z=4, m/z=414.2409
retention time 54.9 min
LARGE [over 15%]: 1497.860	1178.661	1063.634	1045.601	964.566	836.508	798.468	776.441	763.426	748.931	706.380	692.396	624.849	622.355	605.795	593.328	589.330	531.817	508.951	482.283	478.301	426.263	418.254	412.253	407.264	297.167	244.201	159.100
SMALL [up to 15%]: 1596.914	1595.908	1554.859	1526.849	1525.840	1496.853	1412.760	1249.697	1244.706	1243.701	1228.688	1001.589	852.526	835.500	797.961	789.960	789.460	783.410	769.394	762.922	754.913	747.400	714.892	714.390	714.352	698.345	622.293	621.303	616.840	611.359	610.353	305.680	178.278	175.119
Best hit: LLYADVQKPTPRPR, 99%
Mods: none | Elemental formula: C75H124N22O20 | Calculated monoisotopic mass: 1652.9362 Da | Matched intensity: 75% | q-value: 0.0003 | Species: Mus musculus | Measured neutral mass: 1652.934 Da
Fragment matches: 175.119 (y1+ +R), 159.100 (z1+ +R), 412.253 (z3+ +RP), 610.353 (z5+ +TP), 305.680 (z5++), 835.500 (z7+ +KP), 418.254 (z7++), 482.283 (z8++ +Q), 531.817 (z9++ +V), 589.330 (z10++ +D), 624.849 (z11++ +A), 706.380 (z12++ +Y), 762.922 (z13++ +L), 508.951 (z13+++), 244.201 (c2+ +LL), 407.264 (c3+ +Y), 478.301 (c4+ +A), 593.328 (c5+ +D), 692.396 (c6+ +V), 1045.601 (c9+ +QKP), 1243.701 (c11+ +TP), 622.355 (c11++), 1496.853 (c13+ +RP), 748.931 (c13++), 611.359 (z5+H+), 836.508 (z7+H+), 964.566 (z8+H+), 1063.634 (z9+H+), 1178.661 (z10+H+), 1249.697 (z11+H+), 1412.760 (z12+H+), 1525.840 (z13+H+), 1244.706 (c11+ isotope)

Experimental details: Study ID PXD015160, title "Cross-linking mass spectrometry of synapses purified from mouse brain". Origin (species): Mus musculus. Cross-linking mass spectrometry of mouse hippocampal synaptosomes cross-linked with DSSO to map synaptic protein complexes. Three biologically independent replicates were analysed, each fractionated by strong cation exchange. Sample conditions: material: hippocampal synaptosomes; treatment: DSSO cross-linking. Digestion enzyme: trypsin. Instrument used: LTQ Orbitrap. Fragmentation used: ETD.